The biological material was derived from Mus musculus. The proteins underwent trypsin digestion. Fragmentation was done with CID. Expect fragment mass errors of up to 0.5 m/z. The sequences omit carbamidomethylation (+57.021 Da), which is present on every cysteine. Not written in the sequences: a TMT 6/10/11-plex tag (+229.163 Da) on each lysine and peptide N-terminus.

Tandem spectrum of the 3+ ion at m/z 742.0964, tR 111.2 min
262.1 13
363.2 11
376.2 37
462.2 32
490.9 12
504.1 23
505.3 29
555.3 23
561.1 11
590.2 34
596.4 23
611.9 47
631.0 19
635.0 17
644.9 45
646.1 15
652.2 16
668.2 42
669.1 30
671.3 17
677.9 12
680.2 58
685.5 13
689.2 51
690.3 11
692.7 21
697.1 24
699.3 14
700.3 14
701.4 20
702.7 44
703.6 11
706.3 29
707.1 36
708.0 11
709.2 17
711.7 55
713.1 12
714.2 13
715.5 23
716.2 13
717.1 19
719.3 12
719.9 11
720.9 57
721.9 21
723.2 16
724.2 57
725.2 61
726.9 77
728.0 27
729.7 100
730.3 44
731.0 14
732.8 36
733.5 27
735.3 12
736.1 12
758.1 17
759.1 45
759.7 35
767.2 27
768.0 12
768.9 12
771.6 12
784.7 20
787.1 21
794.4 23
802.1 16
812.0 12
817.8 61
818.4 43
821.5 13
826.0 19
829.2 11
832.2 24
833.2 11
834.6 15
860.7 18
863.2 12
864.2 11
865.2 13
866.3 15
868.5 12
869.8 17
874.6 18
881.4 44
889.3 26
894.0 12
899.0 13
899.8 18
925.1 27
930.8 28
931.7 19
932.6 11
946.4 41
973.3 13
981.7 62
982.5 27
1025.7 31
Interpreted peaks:
  262.1 y2
  462.2 y4
  590.2 y5
  689.2 y6
  889.3 y8
  611.9 b9^2
  668.2 b10^2
  711.7 b11^2
  817.8 b13^2
  946.4 b15^2
  1025.7 b17^2
  690.3 y6 13C
Candidates, best first: {"LPLAVQEELLSLVQEASR": 0.90}
Mods: only the fixed ones
Elemental formula: C96[13C]4H171N24[15N]O31
Precursor mass error: -0.2 ppm
Share of listed intensity explained: 18%
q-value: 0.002
Taxon: Mus musculus
Measured neutral mass: 2223.267 Da
Order not shown by the fragments: L1-L9